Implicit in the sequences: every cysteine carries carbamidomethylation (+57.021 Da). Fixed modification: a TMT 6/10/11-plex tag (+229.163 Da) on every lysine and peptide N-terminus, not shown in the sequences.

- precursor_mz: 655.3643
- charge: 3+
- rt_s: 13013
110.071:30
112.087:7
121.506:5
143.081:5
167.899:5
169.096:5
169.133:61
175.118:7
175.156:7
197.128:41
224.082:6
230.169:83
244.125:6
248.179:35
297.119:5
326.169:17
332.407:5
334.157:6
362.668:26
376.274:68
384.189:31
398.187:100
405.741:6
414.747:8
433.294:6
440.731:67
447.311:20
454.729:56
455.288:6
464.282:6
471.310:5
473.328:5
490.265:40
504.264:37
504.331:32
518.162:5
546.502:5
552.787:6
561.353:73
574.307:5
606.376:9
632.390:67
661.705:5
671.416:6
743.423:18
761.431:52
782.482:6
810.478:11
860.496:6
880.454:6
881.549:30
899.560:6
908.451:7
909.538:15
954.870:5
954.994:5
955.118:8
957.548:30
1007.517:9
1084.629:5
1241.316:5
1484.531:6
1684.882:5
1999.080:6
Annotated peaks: 376.274 = y1; 447.311 = y2; 504.331 = y3; 561.353 = y4; 632.390 = y5; 761.431 = y6; 860.496 = y7; 957.548 = y8; 334.157 = b4++; 362.668 = b5++; 398.187 = b6++; 908.451 = b7; 454.729 = b7++; 1007.517 = b8; 504.264 = b8++; 552.787 = b9++; 743.423 = y6-H2O; 455.288 = b2-H3PO4; 810.478 = b7-H3PO4; 405.741 = b7-H3PO4++; 909.538 = b8-H3PO4; 880.454 = a7; 169.133 = internal VP-CO; 197.128 = internal VP; 326.169 = internal PVE; 112.087 = imm. R-NH3; 230.169 = cleaved tag
Best match: RS(ph)GGGALVPVEAGGAK
Match confidence: confident
Theoretical neutral mass: 1963.0658 Da
Bonds covered: 12 of 15
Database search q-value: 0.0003
Protein: Uncharacterized protein (CHLRE_01g034500v5, A0A2K3E742)
Organism: Chlamydomonas reinhardtii
Neutral mass: 1963.071 Da
Stretches of unproven order: R1-G4

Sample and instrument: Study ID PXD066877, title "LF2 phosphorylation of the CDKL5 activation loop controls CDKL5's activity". Species: Chlamydomonas reinhardtii. Experimental condition: method: TMT 6-plex, Q Exactive Plus. For digestion, trypsin was used. Fragmentation: HCD.